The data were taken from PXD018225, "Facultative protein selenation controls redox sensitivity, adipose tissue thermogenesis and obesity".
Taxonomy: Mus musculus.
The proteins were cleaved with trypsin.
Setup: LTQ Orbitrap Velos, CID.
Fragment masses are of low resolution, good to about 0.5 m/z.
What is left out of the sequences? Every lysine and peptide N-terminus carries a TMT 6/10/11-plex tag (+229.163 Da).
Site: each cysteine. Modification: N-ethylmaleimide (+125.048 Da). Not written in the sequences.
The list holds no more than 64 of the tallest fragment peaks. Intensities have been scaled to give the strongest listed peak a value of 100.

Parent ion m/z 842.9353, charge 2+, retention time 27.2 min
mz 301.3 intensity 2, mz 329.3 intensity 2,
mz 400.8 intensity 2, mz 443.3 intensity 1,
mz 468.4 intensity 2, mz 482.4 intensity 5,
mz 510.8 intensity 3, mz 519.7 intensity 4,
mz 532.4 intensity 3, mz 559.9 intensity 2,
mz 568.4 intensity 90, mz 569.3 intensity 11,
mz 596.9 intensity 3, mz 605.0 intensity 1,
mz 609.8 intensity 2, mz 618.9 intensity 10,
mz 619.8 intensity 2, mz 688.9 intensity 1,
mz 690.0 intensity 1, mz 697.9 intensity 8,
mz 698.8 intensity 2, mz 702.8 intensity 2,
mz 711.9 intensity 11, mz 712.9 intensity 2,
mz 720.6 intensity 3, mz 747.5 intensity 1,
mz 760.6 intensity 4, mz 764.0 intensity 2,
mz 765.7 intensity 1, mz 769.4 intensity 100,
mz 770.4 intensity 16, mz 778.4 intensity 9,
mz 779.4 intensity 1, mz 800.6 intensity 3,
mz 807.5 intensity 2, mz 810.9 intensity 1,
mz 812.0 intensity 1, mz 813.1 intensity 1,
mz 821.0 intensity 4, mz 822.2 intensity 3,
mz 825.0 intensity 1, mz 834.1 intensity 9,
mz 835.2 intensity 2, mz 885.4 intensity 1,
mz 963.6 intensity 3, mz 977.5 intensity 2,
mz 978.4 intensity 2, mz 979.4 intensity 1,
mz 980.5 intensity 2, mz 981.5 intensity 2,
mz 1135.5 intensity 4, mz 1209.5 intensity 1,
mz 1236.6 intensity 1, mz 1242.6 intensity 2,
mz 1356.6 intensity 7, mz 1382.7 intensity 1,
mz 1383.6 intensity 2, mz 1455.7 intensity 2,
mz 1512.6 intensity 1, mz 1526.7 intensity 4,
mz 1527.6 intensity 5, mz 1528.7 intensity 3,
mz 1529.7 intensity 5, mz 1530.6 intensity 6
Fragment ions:
769.4	b9 2+
568.4	b6 2+
711.9	b8 2+
618.9	b7 2+
834.1	prec-H2O 2+
1356.6	y9
1135.5	b6
800.6	b3
963.6	b4
510.8	b5 2+
1242.6	y8
329.3	b1
Suggested sequence: VNKYGDTWDE, very high
Mods: only the fixed ones; Error: +3.0 ppm; Share of listed intensity explained: 62%; From protein: OCIA domain-containing protein 1 (Ociad1, Q9CRD0); Protein positions: 238-247; Precursor neutral mass: 1683.856 Da; Order taken from the database: none